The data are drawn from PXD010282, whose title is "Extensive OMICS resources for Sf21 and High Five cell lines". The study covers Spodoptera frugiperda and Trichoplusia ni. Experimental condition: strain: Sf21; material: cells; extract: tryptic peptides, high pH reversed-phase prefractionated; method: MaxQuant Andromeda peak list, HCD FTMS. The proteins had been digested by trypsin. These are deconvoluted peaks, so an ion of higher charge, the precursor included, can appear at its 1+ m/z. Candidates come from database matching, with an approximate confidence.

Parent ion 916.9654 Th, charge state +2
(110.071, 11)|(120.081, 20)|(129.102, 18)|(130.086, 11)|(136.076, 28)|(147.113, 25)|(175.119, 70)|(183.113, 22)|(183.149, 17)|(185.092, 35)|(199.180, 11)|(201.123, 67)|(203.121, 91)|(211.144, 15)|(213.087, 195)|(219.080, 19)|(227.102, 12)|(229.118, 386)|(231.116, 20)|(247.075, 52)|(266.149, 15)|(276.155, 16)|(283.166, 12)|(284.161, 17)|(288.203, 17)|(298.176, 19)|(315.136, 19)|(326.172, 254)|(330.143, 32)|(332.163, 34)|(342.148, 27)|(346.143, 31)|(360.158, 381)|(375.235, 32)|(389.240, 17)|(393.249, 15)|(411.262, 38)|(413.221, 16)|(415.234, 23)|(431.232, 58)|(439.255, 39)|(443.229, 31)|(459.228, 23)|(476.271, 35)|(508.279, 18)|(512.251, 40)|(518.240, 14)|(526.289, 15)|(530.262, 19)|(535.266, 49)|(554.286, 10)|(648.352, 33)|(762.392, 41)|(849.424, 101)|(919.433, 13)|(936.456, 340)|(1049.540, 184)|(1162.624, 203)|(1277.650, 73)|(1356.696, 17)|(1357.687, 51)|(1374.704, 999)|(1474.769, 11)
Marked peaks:
y1	175.119
y2	288.203
y3	375.235
y4	535.266
y5	648.352
y6	762.392
y7	849.424
y8	936.456
y9	1049.540
y10	1162.624
y11	1277.650
y12	1374.704
b2	229.118
b3	360.158
b4	459.228
y4-NH3	518.240
y8-NH3	919.433
y12-H2O	1356.696
y12-NH3	1357.687
b3-H2O	342.148
a2	201.123
a3	332.163
a4	431.232
internal-PD-CO	185.092
internal-MV-CO	203.121
internal-PD	213.087
internal-DM-CO	219.080
internal-MV	231.116
internal-DM	247.075
internal-PDL	326.172
internal-DMV	346.143
internal-PDLL	439.255
internal-PDLLS	526.289
Proposed peptide: IDMVPDLLSSNLC(cam)SLR
Chance of being right: 99%
Modified residues: carbamidomethylation on C13
Chemical formula: C77H133N21O26S2
Error: -0.5 ppm
Share of listed intensity explained: 87%
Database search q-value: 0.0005
Measured neutral mass: 1831.916 Da
Order not fixed by the main ion series: I1-D2